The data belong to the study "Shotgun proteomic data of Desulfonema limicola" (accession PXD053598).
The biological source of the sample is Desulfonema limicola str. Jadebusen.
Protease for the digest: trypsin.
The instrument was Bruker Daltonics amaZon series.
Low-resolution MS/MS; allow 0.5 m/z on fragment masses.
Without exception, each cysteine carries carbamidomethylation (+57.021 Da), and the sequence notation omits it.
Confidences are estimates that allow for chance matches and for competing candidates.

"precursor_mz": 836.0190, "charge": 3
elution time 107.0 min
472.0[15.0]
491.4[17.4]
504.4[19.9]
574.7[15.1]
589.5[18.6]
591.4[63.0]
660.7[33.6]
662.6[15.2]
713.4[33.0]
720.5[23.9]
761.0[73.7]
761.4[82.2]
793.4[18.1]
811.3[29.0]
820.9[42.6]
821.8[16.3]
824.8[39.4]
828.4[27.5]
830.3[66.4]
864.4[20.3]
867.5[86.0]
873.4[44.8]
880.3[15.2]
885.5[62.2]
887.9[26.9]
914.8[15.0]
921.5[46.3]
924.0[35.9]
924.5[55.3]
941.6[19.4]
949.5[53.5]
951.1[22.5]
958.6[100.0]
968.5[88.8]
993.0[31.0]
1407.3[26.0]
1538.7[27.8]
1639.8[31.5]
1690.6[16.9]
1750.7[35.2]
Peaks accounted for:
504.4	y4
591.4	y5
720.5	y6
867.5	y7
968.5	y8
793.4	y14²⁺
873.4	y15²⁺
924.0	y16²⁺
589.5	b5
761.4	b7
921.5	b8
713.4	b13²⁺
1538.7	b14
1639.8	b15
958.6	b17²⁺
864.4	y15-H2O²⁺
761.0	b14-H2O²⁺
811.3	b15-H2O²⁺
949.5	b17-H2O²⁺
993.0	b18-H2O²⁺
830.3	p-H2O³⁺
Best candidate: VQFDVATCSDSQSITFESQNDK
Match probability: 90%
Also possible: nothing close
Mods: only the fixed ones; Calculated monoisotopic mass: 2505.0966 Da; Error: -24.5 ppm; Backbone bonds with an ion: 10 of 21; Protein: Immunoglobulin-like fold-containing and DUF5011 (dnl_07800, A0A975B4D6); Position in protein: 126-147; Organism: Desulfonema limicola; Observed mass: 2505.035 Da